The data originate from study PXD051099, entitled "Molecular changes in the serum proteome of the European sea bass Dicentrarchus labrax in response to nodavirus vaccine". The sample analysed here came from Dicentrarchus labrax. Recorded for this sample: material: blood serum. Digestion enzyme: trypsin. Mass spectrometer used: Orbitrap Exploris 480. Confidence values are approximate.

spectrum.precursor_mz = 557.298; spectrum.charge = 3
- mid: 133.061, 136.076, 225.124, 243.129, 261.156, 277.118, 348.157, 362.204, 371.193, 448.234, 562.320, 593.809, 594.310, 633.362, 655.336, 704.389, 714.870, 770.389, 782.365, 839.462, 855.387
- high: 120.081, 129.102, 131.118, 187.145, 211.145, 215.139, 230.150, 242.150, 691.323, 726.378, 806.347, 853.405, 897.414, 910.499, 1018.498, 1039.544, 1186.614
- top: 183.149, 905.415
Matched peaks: 133.061 is y1; 261.156 is y2; 362.204 is y3; 562.320 is y5; 633.362 is y6; 704.389 is y7; 1039.544 is y10; 1186.614 is y11; 593.809 is y11++; 714.870 is y13++; 242.150 is b2; 371.193 is b3; 782.365 is b6; 853.405 is b7; 770.389 is y14-NH3++; 225.124 is b2-NH3; 120.081 is imm. F; 594.310 is y11++ 13C
Suggested sequence: LQEIFEAIAASITKN with a sodium ion in place of a proton (+21.982 Da); the site is not settled
Probability: 0.90
From protein: Apolipoprotein A-I (LOC127362115, A0A8P4GDQ8)
Location: 249-263
Precursor neutral mass: 1668.872 Da